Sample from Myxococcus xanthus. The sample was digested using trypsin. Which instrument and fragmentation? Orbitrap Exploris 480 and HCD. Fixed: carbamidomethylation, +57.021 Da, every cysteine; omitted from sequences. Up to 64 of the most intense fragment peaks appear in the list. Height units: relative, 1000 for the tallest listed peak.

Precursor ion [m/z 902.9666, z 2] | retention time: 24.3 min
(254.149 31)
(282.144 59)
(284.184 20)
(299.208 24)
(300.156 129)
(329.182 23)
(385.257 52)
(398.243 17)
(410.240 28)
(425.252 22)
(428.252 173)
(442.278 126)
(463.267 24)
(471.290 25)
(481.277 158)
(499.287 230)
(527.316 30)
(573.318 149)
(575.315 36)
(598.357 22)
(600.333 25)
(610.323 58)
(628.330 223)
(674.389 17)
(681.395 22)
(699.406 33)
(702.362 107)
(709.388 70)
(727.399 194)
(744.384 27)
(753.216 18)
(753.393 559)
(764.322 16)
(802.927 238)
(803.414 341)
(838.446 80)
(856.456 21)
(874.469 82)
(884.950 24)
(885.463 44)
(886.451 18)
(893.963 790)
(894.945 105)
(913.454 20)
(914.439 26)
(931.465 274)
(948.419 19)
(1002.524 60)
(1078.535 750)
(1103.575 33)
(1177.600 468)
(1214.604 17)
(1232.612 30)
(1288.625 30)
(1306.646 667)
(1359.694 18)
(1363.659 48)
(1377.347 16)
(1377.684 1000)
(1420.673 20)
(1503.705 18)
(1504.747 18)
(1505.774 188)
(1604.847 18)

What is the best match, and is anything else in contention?
EAVKAEVFQTEMGPLR (99%)

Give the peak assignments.
385.26: y3
442.28: y4
573.32: y5
702.36: y6
803.41: y7
931.47: y8
1078.54: y9
1177.60: y10
1306.65: y11
1377.68: y12
1505.77: y13
753.39: y13++
1604.85: y14
802.93: y14++
838.45: y15++
300.16: b3
428.25: b4
499.29: b5
628.33: b6
727.40: b7
874.47: b8
1002.52: b9
1103.58: b10
1232.61: b11
1363.66: b12
1420.67: b13
425.25: y4-NH3
913.45: y8-H2O
914.44: y8-NH3
1288.63: y11-H2O
744.38: y13-H2O++
282.14: b3-H2O
410.24: b4-H2O
481.28: b5-H2O
610.32: b6-H2O
709.39: b7-H2O
856.46: b8-H2O
1214.60: b11-H2O
471.29: a5
600.33: a6
699.41: a7
893.96: precursor-H2O++
299.21: internal AVK
329.18: internal KAE

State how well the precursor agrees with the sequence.
The mass error is -0.2 ppm, as the calculated m/z is 902.9667.

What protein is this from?
diguanylate cyclase (MXAN_3705, Q1D632), residues 637 to 652.

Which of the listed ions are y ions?
y3, y4, y5, y6, y7, y8, y9, y10, y11, y12, y13, y14 and y15.